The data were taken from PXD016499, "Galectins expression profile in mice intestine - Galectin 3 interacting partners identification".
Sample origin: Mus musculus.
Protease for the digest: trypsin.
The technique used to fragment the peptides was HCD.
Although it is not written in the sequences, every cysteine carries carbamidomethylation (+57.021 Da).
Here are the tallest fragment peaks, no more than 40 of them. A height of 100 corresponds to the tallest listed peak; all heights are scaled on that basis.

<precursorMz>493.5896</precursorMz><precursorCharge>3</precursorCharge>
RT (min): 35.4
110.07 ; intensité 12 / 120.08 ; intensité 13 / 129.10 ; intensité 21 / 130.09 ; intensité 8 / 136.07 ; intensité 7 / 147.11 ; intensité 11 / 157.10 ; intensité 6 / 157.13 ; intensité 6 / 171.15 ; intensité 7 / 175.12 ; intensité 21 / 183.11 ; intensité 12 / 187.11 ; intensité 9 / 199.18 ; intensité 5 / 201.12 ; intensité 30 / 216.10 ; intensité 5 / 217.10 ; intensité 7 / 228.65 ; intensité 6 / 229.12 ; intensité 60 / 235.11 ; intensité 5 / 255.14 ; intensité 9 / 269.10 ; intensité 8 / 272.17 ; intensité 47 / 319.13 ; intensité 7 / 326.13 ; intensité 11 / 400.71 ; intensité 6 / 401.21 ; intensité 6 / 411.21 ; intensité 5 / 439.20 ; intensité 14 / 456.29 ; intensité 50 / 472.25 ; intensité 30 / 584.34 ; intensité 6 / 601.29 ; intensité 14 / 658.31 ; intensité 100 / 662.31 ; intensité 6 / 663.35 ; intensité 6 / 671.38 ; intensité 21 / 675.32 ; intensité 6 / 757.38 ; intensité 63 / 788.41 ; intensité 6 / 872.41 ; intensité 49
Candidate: MHGLPGSQSQPALR
Certainty: very strong
Next best: none found
Monoisotopic mass: 1477.7460 Da
Precursor mass error: +0.7 ppm
Measured neutral mass: 1477.747 Da
Residues the ladder does not order: M1-H2, L4-P5, G6-Q8, P11-L13
Labelled peaks:
456.29 → y4
472.25 → y9^2
175.12 → y1
671.38 → y6
439.20 → b9-H2O^2
110.07 → imm. H
326.13 → b3
269.10 → b2
584.34 → y5
662.31 → b7-H2O
228.65 → y4^2